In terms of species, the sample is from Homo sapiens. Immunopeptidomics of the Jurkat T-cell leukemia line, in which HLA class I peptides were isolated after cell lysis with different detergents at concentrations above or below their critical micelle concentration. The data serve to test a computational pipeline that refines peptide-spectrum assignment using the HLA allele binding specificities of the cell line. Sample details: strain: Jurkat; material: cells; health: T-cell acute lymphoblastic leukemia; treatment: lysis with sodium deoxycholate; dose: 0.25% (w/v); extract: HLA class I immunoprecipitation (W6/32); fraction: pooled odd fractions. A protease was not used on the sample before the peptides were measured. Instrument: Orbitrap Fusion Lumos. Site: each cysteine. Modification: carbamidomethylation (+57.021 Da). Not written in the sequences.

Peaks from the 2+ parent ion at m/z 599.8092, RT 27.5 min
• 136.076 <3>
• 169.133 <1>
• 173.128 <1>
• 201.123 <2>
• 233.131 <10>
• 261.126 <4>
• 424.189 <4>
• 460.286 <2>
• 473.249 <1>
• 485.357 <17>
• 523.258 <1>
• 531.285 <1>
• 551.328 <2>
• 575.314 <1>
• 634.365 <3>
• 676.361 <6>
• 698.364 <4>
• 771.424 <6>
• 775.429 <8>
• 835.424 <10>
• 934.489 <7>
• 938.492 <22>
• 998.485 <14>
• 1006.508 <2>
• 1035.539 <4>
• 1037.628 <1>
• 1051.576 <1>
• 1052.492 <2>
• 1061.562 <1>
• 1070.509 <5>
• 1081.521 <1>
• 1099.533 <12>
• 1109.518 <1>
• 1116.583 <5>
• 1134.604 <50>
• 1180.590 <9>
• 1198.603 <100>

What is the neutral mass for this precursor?
Using (m/z − 1.00728) × 2, the mass is 1197.604 Da.

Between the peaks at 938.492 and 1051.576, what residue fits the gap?
The residue mass of leucine or isoleucine (L/I) is 113.084, which matches the gap of 113.084.

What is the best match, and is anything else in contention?
M(ox)IYVTDKGQK
Certainty: very high, 99%

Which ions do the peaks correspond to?
immonium Y = 136.076, a2 = 233.131, b2 = 261.126, b3 = 424.189, y4 = 460.286, b4 = 523.258, y5 = 575.314, y6 = 676.361, y7 = 775.429, y8 = 938.492, y9 = 1051.576, precursor = 1198.603

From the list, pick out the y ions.
y4, y5, y6, y7, y8 and y9.

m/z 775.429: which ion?
Ion: y7. m/z: 775.429. Corresponds to the last 7 residues (VTDKGQK), charge 1+.

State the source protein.
Probable arginine--tRNA ligase, mitochondrial (RARS2, Q5T160), residues 342 to 351.